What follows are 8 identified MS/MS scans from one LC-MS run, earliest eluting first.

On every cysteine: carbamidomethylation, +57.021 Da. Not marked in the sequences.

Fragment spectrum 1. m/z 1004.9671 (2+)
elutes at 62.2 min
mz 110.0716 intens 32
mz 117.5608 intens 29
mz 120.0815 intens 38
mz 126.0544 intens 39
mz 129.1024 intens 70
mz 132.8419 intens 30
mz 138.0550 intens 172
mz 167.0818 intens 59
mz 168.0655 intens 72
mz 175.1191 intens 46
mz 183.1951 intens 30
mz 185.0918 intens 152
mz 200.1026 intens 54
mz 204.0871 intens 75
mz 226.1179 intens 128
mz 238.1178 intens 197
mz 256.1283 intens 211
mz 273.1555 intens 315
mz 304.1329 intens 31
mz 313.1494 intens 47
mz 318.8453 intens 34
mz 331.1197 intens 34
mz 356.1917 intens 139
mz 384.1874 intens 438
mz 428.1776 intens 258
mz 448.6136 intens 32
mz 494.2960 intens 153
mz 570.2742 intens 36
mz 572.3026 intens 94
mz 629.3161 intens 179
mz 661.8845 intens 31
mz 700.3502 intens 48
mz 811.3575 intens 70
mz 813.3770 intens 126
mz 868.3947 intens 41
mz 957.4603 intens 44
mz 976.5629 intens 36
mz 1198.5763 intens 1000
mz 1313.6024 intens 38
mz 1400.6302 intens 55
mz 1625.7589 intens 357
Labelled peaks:
175.12: y1
629.32: y6
700.35: y7
957.46: y9
1198.58: y12
1313.60: y13
1400.63: y14
1625.76: y16
813.38: y16++
185.09: b2
256.13: b3
384.19: b4
811.36: b8
868.39: y17-H2O++
167.08: b2-H2O
238.12: b3-H2O
356.19: a4
200.10: int. AQ
226.12: int. QP
313.15: int. PQS
428.18: int. PQSD
Putative IDs:
  PSAQPQSDPGSAWAGPWGGR (99%)
Modified residues: none | Theoretical neutral mass: 2007.9187 Da | Intensity explained: 73% | Order taken from the database: P1-S2, P5-Q6, P9-S11, A12-W13, G15-G19

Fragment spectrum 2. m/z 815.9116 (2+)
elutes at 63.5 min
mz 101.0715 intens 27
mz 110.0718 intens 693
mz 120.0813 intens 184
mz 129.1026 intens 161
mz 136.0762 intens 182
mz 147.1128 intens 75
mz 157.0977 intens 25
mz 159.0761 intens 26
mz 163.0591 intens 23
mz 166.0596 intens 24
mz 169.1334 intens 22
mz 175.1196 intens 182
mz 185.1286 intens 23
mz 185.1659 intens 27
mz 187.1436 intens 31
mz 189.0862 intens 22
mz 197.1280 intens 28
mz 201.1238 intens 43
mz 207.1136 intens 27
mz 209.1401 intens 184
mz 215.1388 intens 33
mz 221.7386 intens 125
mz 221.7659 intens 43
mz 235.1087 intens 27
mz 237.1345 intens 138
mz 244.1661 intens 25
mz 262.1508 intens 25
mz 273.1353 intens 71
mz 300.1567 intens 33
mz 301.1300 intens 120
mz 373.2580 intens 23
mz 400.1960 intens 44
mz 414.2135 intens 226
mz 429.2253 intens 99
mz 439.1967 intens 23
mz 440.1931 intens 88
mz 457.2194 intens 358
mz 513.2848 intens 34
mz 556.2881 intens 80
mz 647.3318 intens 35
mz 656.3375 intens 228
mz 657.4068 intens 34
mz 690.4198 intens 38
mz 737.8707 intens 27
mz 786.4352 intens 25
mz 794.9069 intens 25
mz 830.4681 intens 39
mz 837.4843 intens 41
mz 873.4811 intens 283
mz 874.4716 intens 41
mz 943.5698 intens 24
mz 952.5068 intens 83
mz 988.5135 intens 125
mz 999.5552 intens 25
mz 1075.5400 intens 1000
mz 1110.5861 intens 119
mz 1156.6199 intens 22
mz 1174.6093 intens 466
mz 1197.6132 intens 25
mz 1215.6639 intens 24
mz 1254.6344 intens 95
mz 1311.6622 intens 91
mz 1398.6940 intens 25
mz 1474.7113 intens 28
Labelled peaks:
175.12: y1
373.26: y3
657.41: y6
873.48: y8
988.51: y9
1075.54: y10
1174.61: y11
1311.66: y12
656.34: y12++
737.87: y13++
157.10: b1
457.22: b3
556.29: b4
647.33: y12-H2O++
129.10: a1
429.23: a3
209.14: int. HV-CO
237.13: int. HV
273.14: int. YH-CO
301.13: int. YH
400.20: int. YHV
439.20: int. HVSD
110.07: imm. H
136.08: imm. Y
Putative IDs:
  [Carbamyl]-LYHVSDSEGNLVVR (99%)
Modified residues: carbamylation on the N-terminus | Theoretical neutral mass: 1629.8111 Da | Intensity explained: 71% | Order taken from the database: S7-E8, G9-L11

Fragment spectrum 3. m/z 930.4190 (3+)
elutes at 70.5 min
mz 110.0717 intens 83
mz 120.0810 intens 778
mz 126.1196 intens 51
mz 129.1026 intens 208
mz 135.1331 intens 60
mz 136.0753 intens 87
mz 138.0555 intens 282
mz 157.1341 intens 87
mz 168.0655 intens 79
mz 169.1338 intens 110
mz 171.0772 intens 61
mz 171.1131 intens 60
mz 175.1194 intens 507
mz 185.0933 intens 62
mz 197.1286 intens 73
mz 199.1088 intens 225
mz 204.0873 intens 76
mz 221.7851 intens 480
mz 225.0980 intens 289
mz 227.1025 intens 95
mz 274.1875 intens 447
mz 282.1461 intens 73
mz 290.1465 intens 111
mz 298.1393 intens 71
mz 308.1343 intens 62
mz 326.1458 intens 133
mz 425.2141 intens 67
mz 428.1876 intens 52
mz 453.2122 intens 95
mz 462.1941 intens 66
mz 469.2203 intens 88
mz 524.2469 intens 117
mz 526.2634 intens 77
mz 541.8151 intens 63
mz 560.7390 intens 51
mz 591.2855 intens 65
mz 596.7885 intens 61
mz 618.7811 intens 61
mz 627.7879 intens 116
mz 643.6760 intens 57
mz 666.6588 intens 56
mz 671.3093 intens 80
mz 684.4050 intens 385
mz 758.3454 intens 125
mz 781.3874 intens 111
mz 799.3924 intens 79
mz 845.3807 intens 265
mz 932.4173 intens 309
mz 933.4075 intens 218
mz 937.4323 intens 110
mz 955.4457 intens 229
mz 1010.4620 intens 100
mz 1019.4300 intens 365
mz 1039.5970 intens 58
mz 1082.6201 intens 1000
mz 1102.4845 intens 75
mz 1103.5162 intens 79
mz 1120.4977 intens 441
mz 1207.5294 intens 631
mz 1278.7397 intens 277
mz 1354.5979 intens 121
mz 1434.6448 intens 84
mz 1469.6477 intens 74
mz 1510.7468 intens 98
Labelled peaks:
175.12: y1
290.15: y2
453.21: y3
524.25: y4
671.31: y5
758.35: y6
845.38: y7
932.42: y8
1019.43: y9
1120.50: y10
560.74: y10++
1207.53: y11
1354.60: y12
225.10: b2
326.15: b3
425.21: b4
526.26: b5
799.39: b8
1434.64: b14
1102.48: y10-H2O
308.13: b3-H2O
781.39: b8-H2O
955.45: b10-H2O
110.07: imm. H
120.08: imm. F
136.08: imm. Y
Putative IDs:
  SHTVTTTASSFAENFSTSSSSFAYDR picked at isotope +1 (90%)
Modified residues: none | Theoretical neutral mass: 2787.2260 Da | Intensity explained: 49% | Order taken from the database: S1-H2, T6-A8, S9-N14

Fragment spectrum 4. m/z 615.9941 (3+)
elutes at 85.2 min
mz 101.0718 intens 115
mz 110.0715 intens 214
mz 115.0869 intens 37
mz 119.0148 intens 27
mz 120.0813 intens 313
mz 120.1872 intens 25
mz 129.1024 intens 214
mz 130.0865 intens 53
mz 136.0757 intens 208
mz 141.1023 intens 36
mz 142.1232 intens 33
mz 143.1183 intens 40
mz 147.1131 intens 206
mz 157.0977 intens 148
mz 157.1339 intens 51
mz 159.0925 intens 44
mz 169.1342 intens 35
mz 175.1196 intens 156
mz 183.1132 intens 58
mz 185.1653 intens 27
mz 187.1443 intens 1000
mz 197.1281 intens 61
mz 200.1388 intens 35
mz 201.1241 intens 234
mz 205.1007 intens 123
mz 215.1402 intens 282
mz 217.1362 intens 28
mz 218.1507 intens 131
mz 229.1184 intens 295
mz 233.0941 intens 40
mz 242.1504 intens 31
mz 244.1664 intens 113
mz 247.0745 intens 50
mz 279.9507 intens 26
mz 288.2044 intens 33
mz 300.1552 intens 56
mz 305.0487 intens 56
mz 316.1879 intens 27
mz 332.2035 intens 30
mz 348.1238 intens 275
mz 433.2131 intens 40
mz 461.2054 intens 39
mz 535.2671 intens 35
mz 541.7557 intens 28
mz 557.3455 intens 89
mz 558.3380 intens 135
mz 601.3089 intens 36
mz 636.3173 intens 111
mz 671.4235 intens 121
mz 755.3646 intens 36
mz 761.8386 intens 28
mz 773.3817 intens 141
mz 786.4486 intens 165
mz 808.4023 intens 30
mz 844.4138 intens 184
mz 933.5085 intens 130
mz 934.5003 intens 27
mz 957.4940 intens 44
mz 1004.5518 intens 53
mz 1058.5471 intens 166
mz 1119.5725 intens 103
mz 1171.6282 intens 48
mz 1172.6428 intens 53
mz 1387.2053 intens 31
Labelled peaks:
147.11: y1
218.15: y2
535.27: y5
636.32: y6
773.38: y7
844.41: y8
957.49: y9
1058.55: y10
1171.63: y11
215.14: b2
316.19: b3
129.10: y1-H2O
130.09: y1-NH3
200.14: y2-H2O
201.12: y2-NH3
755.36: y7-H2O
197.13: b2-H2O
187.14: a2
205.10: int. TM-CO
229.12: int. DI
233.09: int. TM
247.07: int. MD
348.12: int. TMD
461.21: int. LTMD
110.07: imm. H
Putative IDs:
  TLTMDILTLAHTSTEAK (99%)
Modified residues: none | Theoretical neutral mass: 1844.9554 Da | Intensity explained: 59% | Order taken from the database: T1-L2, M4-I6, S13-E15

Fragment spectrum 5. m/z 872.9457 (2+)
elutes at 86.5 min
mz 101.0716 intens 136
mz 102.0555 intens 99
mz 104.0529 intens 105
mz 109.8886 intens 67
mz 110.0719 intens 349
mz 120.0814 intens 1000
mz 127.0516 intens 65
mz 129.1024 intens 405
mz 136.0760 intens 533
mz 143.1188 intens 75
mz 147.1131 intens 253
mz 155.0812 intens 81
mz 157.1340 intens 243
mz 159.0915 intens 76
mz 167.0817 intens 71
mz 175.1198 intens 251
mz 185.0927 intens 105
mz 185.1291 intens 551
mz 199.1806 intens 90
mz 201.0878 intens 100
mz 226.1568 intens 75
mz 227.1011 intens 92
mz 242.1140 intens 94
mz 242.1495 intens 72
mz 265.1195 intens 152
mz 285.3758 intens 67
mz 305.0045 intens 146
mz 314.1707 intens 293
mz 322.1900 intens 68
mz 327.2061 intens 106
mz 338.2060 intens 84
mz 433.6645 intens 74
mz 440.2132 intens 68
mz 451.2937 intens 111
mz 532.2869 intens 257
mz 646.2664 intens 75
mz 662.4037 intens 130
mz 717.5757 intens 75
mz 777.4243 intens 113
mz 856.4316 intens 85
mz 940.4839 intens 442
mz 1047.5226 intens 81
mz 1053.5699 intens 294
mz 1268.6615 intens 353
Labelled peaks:
175.12: y1
322.19: y2
662.40: y5
777.42: y6
940.48: y7
1053.57: y8
1268.66: y10
185.13: b2
314.17: b3
157.13: a2
201.09: int. AE
242.15: int. QL
101.07: imm. Q
102.06: imm. E
120.08: imm. F
136.08: imm. Y
Putative IDs:
  IAEYSQLYDQIVFR (99%)
Modified residues: none | Theoretical neutral mass: 1743.8832 Da | Intensity explained: 58% | Order taken from the database: I1-A2, S5-Q6, Q10-V12

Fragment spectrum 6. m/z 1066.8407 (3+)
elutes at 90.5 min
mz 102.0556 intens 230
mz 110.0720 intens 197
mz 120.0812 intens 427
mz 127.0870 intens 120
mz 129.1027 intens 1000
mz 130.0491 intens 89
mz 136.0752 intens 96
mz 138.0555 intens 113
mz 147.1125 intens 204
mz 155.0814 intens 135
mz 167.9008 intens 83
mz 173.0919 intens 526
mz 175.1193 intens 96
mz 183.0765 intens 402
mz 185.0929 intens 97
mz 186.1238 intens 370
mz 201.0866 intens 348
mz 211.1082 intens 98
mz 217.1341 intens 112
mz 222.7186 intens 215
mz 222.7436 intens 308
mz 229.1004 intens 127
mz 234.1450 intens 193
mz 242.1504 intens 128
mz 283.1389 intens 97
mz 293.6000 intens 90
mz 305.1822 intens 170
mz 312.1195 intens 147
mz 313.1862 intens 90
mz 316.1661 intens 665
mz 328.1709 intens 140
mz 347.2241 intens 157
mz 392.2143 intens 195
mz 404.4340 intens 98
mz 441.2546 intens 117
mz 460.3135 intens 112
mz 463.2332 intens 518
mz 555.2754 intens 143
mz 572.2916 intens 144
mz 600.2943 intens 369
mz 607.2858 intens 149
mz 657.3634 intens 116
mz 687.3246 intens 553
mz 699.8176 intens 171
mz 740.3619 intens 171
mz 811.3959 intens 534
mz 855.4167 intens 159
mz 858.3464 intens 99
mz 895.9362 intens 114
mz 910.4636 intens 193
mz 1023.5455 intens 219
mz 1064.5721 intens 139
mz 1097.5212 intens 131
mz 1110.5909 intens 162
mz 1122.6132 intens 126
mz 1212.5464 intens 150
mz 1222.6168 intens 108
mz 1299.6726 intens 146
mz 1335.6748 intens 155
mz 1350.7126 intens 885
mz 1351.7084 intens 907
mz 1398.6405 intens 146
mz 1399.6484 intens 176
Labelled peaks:
147.11: y1
305.18: y3
392.21: y4
555.28: y5
740.36: y7
811.40: y8
910.46: y9
1023.55: y10
1122.61: y11
1350.71: y13
129.10: y1-H2O
186.12: y2-H2O
328.17: int. PMV
441.25: int. PMVL
102.06: imm. E
110.07: imm. H
120.08: imm. F
136.08: imm. Y
1351.71: y13 13C
Putative IDs:
  [Carbamyl]-FGAFHSPALEDADFDGKPMVLVAGQYSTGK (90%)
Modified residues: carbamylation on the N-terminus | Theoretical neutral mass: 3197.5128 Da | Intensity explained: 43% | Order taken from the database: F1-K17, P18-M19, G24-Q25, T28-G29

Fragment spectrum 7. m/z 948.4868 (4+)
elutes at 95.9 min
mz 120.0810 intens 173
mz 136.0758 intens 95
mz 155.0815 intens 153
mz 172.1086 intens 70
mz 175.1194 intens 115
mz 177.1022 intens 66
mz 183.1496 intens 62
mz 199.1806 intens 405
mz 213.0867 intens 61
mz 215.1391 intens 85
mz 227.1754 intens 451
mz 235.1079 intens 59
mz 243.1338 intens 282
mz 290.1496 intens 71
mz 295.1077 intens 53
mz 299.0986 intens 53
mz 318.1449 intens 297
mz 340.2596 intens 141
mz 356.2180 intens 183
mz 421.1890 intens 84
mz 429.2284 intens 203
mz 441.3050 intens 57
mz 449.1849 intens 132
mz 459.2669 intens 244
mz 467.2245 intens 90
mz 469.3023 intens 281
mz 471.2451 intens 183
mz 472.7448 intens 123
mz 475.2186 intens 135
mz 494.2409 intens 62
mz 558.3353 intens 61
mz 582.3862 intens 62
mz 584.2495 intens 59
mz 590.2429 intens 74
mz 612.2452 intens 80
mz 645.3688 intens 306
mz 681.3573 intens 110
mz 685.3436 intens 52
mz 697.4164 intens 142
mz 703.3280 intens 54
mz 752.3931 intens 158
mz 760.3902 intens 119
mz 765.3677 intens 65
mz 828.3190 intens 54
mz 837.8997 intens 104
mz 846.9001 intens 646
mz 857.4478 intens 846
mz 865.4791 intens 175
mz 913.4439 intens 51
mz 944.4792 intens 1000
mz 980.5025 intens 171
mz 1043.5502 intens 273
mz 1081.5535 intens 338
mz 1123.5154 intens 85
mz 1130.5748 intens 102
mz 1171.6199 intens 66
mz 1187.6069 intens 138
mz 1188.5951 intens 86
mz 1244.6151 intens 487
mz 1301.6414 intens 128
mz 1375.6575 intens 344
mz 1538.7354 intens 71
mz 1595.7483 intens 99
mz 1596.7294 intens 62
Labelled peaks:
175.12: y1
459.27: y5
558.34: y6
645.37: y7
760.39: y8
857.45: y9
429.23: y9++
944.48: y10
472.74: y10++
1043.55: y11
1130.57: y12
1187.61: y13
1301.64: y14
1188.60: y35+++
227.18: b2
340.26: b3
469.30: b4
582.39: b5
697.42: b6
1171.62: b10
1538.74: y31-NH3++
1595.75: y32-H2O++
199.18: a2
441.31: a4
213.09: int. DP
215.14: int. LE-CO
243.13: int. LE
356.22: int. ILE
471.25: int. LELD
475.22: int. PTFE
120.08: imm. F
Putative IDs:
  LILELDPTFEPIPTHMNALGSQANGSVSPDSVGGGLR picked at isotope +1 (90%)
Modified residues: none | Theoretical neutral mass: 3788.9043 Da | Intensity explained: 59% | Order taken from the database: P7-E10, P11-A23, G33-L36

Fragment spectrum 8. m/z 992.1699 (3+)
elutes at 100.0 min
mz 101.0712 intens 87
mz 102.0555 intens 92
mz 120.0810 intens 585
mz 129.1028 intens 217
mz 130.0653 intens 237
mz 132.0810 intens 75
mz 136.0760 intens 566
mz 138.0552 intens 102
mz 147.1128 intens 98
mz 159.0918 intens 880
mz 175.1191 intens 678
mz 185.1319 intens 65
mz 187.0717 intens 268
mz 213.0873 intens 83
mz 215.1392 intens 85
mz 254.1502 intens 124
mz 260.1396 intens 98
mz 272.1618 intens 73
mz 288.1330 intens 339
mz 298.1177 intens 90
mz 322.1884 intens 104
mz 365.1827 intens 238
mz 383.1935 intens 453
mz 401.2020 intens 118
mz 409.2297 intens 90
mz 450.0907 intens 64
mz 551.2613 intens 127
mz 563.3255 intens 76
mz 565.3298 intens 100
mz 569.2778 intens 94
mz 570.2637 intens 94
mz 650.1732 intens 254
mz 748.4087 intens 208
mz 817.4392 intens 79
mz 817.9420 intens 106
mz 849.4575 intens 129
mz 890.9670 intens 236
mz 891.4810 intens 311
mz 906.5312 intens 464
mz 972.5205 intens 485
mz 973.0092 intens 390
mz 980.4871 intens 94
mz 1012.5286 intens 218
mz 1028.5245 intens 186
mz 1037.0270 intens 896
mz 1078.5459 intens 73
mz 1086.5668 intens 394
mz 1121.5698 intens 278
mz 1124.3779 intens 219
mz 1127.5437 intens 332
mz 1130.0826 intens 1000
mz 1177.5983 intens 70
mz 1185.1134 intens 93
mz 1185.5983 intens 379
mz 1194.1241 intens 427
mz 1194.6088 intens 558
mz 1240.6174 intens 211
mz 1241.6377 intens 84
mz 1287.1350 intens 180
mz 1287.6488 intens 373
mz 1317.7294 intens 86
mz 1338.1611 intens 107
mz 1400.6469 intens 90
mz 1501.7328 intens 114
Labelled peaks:
175.12: y1
409.23: y3
565.33: y4
906.53: y7
817.44: y14++
890.97: y15++
972.52: y16++
1037.03: y17++
1086.57: y18++
1130.08: y19++
1194.12: y20++
1287.14: y21++
187.07: b2
401.20: b4
1317.73: y11-NH3
1028.52: y17-NH3++
1121.57: y19-NH3++
1185.11: y20-H2O++
1185.60: y20-NH3++
383.19: b4-H2O
569.28: b5-H2O
102.06: a1
272.16: a3
215.14: int. IT
260.14: int. TW-CO
288.13: int. TW
101.07: imm. Q
120.08: imm. F
136.08: imm. Y
159.09: imm. W
817.94: y14++ 13C
Putative IDs:
  EGITWQSVEYFNNATIVDLVERPHR picked at isotope +1 (90%)
Modified residues: none | Theoretical neutral mass: 2972.4781 Da | Intensity explained: 64% | Order taken from the database: E1-G2, I3-T4, N12-D18, L19-E21, P23-H24

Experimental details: Sample: Homo sapiens. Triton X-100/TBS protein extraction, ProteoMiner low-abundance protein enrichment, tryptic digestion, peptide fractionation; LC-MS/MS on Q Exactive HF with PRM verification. Sample details: material: kidney tissue; method: LC-MS/MS, Q Exactive HF. The proteins underwent trypsin digestion. Method used for fragmentation: HCD.